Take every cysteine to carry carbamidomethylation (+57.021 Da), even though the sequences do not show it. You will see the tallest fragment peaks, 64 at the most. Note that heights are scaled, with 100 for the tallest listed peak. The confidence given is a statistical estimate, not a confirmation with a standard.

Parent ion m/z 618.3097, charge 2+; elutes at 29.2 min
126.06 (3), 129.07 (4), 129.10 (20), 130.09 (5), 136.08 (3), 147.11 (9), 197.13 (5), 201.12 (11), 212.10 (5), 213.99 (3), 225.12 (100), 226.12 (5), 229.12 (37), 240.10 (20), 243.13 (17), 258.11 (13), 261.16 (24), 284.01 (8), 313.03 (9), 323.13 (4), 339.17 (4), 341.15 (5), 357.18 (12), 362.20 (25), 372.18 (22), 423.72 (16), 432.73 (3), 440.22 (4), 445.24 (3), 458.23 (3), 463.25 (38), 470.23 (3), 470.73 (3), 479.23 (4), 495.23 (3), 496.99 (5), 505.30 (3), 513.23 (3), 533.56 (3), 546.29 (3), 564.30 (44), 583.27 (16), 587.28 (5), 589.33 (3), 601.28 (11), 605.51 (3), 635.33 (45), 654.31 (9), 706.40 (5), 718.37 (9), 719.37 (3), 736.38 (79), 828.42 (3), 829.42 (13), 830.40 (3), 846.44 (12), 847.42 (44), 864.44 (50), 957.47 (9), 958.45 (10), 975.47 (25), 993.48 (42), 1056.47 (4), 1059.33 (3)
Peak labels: 147.11: y1, 261.16: y2, 362.20: y3, 463.25: y4, 564.30: y5, 635.33: y6, 736.38: y7, 864.44: y8, 432.73: y8 2+, 993.48: y9, 243.13: b2, 372.18: b3, 601.28: b5, 129.10: y1-H2O, 130.09: y1-NH3, 445.24: y4-H2O, 546.29: y5-H2O, 718.37: y7-H2O, 846.44: y8-H2O, 847.42: y8-NH3, 423.72: y8-H2O 2+, 225.12: b2-H2O, 583.27: b5-H2O, 654.31: b6-H2O, 201.12: int VE-CO, 229.12: int VE, 240.10: int EQ-H2O, 258.11: int EQ, 339.17: int VEQ-H2O, 357.18: int VEQ, 458.23: int VEQT
Possible identities:
1) (ac)-TVEQTATTTNK [secure]
Elemental formula: C50H86N14O22
Share of listed intensity explained: 81%
Source protein: U2 small nuclear ribonucleoprotein B'' (SNRPB2, P08579)
Location: 112-122
Taxon: Homo sapiens

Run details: The biological material was derived from Homo sapiens. Protein cleavage by trypsin. Note that fragmentation was by HCD.